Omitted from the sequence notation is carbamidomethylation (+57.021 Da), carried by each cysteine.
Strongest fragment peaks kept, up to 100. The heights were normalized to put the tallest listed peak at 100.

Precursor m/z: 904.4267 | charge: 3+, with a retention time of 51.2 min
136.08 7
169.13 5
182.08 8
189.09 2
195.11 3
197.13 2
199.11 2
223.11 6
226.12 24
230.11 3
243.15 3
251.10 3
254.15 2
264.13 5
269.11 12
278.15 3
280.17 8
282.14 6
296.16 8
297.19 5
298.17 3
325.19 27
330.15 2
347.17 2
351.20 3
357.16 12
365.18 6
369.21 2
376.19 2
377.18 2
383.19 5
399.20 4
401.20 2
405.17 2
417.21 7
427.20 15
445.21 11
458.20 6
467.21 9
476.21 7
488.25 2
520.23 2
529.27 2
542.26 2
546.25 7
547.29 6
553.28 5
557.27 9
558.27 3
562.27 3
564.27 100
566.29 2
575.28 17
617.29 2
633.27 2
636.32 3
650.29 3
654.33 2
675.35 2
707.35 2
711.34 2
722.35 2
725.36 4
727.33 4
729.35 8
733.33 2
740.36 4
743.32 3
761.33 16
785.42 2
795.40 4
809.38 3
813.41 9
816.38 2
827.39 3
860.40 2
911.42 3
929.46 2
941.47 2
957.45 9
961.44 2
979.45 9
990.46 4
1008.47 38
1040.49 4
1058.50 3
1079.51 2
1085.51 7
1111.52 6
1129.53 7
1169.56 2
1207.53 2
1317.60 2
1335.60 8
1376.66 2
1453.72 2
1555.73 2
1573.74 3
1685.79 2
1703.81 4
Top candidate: SYPQVPGSYPMQPVTAPPSYPPTSY
Match confidence: high
PTMs: none | Elemental formula: C126H179N27O38S | Theoretical neutral mass: 2710.2625 Da | Error: -1.6 ppm | Share of listed intensity explained: 71% | Protein match: RNA-binding protein EWS (EWSR1, Q01844) | Species: Homo sapiens | Measured neutral mass: 2710.258 Da
Peaks accounted for: 136.08 [immonium Y] | 169.13 [int(VP-CO)] | 182.08 [y1] | 189.09 [int(TS)] | 195.11 [int(PP)] | 197.13 [int(VP)] | 199.11 [int(PT)] | 223.11 [a2] | 226.12 [int(PQ)] | 251.10 [b2] | 254.15 [int(VPG)] | 264.13 [int(PPS-H2O)] | 269.11 [y2] | 278.15 [int(PPT-H2O)] | 280.17 [int(PVT-H2O)] | 282.14 [int(PPS)] | 296.16 [int(PPT)] | 298.17 [int(PVT)] | 325.19 [int(PQV)] | 330.15 [b3-H2O] | 357.16 [int(PMQ)] | 369.21 [int(PVTA)] | 383.19 [int(PPTS)] | 405.17 [int(PGSY)] | 445.21 [int(PPSY)] | 458.20 [b4-H2O] | 467.21 [y4] | 476.21 [b4] | 488.25 [int(YPQV)] | 542.26 [int(PPSYP)] | 546.25 [y5-H2O] | 547.29 [a5] | 553.28 [int(PMQPV)] | 557.27 [b5-H2O] | 564.27 [y5] | 575.28 [b5] | 633.27 [int(PGSYPM)] | 654.33 [b6-H2O] | 711.34 [b7-H2O] | 727.33 [y6] | 729.35 [b7] | 816.38 [b8] | 911.42 [y8] | 961.44 [b9-H2O] | 979.45 [b9] | 990.46 [y9-H2O] | 1008.47 [y9] | 1079.51 [y10] | 1317.60 [b12-H2O] | 1335.60 [b12] | 1376.66 [y13] | 1685.79 [b16-H2O] | 1703.81 [b16]

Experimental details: Taxonomy: Homo sapiens. Anti-HA immunoprecipitation from HEK 293T cells; S-trap digestion with chymotrypsin, reduction and alkylation, Oasis HLB cleanup; nanoAcquity nanoLC on Q Exactive Plus, DDA Top10; Proteome Discoverer search for arginine methylation. The peptides come from proteins digested with chymotrypsin. Ions fragmented via HCD.